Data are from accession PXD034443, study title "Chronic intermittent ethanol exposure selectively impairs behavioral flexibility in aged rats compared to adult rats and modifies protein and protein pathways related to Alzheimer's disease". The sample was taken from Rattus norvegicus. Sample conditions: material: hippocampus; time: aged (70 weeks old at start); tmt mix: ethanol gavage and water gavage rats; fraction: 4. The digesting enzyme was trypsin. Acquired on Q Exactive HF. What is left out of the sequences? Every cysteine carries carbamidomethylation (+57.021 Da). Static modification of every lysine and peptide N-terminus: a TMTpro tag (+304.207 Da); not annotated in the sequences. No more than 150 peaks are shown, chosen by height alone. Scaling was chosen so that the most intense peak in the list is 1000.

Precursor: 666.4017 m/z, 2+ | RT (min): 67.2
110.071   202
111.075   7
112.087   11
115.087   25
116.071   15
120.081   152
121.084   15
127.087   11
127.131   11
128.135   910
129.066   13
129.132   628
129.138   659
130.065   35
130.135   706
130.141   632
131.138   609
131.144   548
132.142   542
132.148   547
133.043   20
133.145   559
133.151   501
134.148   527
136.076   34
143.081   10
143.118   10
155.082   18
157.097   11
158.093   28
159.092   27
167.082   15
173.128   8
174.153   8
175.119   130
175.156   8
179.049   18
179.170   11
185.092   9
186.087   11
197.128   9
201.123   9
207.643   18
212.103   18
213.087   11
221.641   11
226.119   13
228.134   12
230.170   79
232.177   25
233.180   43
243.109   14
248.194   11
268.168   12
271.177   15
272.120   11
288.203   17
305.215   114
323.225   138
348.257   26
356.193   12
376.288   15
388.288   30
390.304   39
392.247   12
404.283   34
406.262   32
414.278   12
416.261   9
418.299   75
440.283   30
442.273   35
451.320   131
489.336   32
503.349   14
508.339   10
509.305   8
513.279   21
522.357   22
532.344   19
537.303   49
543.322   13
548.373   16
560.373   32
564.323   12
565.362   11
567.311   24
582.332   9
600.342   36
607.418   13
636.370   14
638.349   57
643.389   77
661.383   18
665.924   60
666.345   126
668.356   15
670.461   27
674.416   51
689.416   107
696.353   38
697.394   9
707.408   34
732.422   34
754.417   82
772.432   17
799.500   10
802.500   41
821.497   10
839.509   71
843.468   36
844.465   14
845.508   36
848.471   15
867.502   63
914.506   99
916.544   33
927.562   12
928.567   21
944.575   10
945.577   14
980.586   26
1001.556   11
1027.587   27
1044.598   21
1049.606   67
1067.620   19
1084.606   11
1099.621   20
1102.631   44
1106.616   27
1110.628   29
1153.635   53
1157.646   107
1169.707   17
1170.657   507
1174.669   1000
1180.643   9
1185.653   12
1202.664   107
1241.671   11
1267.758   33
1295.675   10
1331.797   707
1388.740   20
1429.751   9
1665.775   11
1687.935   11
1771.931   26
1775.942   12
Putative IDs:
#1 LAAELNQLR | 99%
Modified residues: only the fixed ones | Chemical formula: C52[13C]7H103N15[15N]2O17 | Species: Rattus norvegicus | Precursor neutral mass: 1330.789 Da | Residues whose order the peaks leave open: none
Fragment assignments: 175.12: y1, 288.20: y2, 416.26: y3, 643.39: y5, 772.43: y6, 843.47: y7, 914.51: y8, 418.30: b1, 489.34: b2, 560.37: b3, 689.42: b4, 802.50: b5, 916.54: b6, 1044.60: b7, 158.09: y1-NH3, 271.18: y2-NH3, 513.28: y4-NH3, 754.42: y6-H2O, 390.30: a1, 1331.80: parent, 112.09: immonium R-NH3, 305.22: cleaved tag, 127.13: reporter ion, 128.14: reporter ion, 129.13: reporter ion, 129.14: reporter ion, 130.14: reporter ion, 130.14: reporter ion, 131.14: reporter ion, 131.14: reporter ion, 132.14: reporter ion, 132.15: reporter ion, 133.15: reporter ion, 133.15: reporter ion, 134.15: reporter ion, 844.47: y7 isotope